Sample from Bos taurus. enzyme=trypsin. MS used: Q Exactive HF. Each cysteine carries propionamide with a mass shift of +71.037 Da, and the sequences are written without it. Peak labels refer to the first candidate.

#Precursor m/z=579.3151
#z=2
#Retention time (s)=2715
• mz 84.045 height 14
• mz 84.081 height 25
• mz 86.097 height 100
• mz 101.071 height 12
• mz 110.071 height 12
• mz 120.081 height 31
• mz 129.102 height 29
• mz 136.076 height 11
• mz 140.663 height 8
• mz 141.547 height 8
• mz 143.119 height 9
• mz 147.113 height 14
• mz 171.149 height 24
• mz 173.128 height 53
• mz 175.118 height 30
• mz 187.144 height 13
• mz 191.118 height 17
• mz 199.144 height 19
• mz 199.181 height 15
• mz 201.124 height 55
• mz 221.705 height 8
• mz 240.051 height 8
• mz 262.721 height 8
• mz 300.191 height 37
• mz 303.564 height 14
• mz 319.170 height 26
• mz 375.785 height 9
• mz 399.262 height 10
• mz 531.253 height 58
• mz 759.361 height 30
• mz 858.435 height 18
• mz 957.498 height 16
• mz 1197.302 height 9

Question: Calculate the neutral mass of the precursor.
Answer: That works out to 1156.616 Da: (m/z − 1.00728) × 2.

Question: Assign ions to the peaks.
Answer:
175.118 y1+ +R
319.170 y3+ +SG
531.253 y5+ +PD
759.361 y7+ +ID
858.435 y8+ +V
957.498 y9+ +V
201.124 b2+ +SI
300.191 b3+ +V
399.262 b4+ +V
173.128 a2+
171.149 VV-CO internal
199.144 VV internal
86.097 imm(L/I)

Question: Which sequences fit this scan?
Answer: SIVVIDPDSGR (confidence 90%)

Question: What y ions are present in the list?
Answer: y1, y3, y5, y7, y8 and y9.

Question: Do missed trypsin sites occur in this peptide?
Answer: No missed sites.